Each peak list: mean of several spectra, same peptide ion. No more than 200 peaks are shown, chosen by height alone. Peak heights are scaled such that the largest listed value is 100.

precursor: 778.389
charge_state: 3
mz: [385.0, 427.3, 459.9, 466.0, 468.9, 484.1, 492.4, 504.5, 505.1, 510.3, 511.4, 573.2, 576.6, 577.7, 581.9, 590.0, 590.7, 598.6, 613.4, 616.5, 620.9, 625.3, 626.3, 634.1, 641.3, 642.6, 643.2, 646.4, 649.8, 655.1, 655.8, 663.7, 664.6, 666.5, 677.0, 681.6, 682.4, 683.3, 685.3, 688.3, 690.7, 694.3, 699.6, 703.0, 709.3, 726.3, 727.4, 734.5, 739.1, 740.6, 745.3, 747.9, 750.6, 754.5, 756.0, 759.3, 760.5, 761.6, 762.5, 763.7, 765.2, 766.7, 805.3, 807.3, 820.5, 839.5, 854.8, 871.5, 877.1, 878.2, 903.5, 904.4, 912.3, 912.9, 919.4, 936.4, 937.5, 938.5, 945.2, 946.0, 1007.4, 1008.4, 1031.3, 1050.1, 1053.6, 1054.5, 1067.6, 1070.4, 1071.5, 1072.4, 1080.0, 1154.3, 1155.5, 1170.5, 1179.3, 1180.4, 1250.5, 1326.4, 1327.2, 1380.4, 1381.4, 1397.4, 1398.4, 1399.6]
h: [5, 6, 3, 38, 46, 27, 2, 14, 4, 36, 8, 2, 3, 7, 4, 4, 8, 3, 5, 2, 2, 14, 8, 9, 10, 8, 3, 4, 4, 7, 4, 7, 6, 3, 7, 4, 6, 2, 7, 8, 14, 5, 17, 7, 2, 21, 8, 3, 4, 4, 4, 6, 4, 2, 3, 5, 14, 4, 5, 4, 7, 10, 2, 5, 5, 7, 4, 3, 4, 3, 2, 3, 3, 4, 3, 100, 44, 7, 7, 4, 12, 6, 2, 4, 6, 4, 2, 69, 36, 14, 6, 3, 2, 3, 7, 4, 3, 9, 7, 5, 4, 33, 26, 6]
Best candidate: LNSEHLLENEFAPITDPTHR
Confidence in the match: confident, 99%
Mods: none
Chemical formula: C102H157N29O34
Monoisotopic mass: 2332.1448 Da
Share of listed intensity explained: 35%
Bonds covered: 7 of 19
Protein match: Serine palmitoyltransferase 2 (lcb2, Q09925)
Residues: 51-70
Order not shown by the fragments: L1-L6, E8-F11, A12-P13, P17-R20
Peak labels: b8++ or y8++ at 468.9 | y9++ at 504.5 | y4+ at 510.3 | y4+ isotope at 511.4 | y5+ at 625.3 | b6+ at 694.3 | y12++ or b12++ at 699.6 | y6+ at 726.3 | y6+ isotope at 727.4 | b7+ at 807.3 | y7+ at 839.5 | y8+ or b8+ at 936.4 | y9+ at 1007.4 | y9+ isotope at 1008.4 | b11+ at 1326.4 | b12+ or y12+ at 1397.4

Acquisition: Species: Schizosaccharomyces pombe. Fragmentation type: CID. Fragment masses are of low resolution, good to about 0.5 m/z.